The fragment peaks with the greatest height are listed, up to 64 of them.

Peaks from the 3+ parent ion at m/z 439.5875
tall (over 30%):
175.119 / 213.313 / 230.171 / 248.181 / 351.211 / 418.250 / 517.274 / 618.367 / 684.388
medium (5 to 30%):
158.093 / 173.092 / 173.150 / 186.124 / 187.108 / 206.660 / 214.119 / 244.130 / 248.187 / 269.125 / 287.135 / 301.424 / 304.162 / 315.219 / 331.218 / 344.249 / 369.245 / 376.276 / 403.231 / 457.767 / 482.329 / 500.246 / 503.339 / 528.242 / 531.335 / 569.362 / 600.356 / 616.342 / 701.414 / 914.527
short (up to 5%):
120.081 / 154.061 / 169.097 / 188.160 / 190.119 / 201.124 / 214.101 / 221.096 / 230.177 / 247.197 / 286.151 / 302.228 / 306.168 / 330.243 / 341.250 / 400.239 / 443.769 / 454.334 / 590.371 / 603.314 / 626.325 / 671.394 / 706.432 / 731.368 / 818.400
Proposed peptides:
#1 [TMT6plex]-RLSDVNVER - 99%
Modifications: a TMT 6/10/11-plex tag on the N-terminus
Formula: C52[13C]4H98N17[15N]O18
Mass error: -0.3 ppm
Share of listed intensity explained: 48%
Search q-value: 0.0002
Taxon: Mus musculus
Residues the ladder does not order: R1-L2
Fragment assignments: {"158.093": "y1-17", "175.119": "y1", "186.124": "int(VN-28)", "201.124": "int(LS)", "214.119": "int(VN)", "230.171": "tag ion", "286.151": "y2-18", "287.135": "y2-17", "304.162": "y2", "351.211": "b4^2", "403.231": "y3", "457.767": "b6^2", "482.329": "b2-17", "500.246": "y4-17", "517.274": "y4", "569.362": "b3-17", "616.342": "y5", "684.388": "b4-17", "701.414": "b4", "731.368": "y6", "818.400": "y7", "914.527": "b6"}

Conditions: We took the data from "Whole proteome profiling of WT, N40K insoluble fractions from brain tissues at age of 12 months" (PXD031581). Organism of origin: Mus musculus. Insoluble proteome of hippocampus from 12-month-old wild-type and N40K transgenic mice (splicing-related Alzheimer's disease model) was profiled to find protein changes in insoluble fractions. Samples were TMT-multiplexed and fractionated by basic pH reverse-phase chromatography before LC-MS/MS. Cleaved with trypsin. The instrument was Q Exactive HF, and the fragmentation method was HCD.